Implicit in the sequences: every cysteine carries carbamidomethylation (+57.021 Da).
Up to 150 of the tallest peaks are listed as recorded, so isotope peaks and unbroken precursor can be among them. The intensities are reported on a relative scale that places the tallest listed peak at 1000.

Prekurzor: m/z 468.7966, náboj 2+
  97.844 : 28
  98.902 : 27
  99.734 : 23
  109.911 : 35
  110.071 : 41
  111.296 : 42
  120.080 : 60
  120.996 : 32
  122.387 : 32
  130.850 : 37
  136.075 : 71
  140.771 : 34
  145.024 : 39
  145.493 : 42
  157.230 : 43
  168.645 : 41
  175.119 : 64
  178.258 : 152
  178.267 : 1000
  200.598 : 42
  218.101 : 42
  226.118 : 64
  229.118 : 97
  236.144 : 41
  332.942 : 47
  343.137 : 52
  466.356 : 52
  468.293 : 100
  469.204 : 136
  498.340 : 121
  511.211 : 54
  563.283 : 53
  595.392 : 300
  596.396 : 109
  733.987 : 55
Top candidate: IDIPPLLR (99%)
Modifications: none | Formula: C44H77N11O11 | Precursor error: -1.9 ppm | Bonds covered: 4 of 7 | Stretches of unproven order: I1-D2, P5-L7
Annotated peaks: 595.392 -> y_5, 498.340 -> y_4, 596.396 -> y_5 M+1, 229.118 -> b_2, 175.119 -> y_1

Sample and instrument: Conditions of this sample: organism: Papio (baboon). Digestion was done with trypsin. Peptides were fragmented with HCD and the spectra were recorded on Orbitrap Fusion Lumos.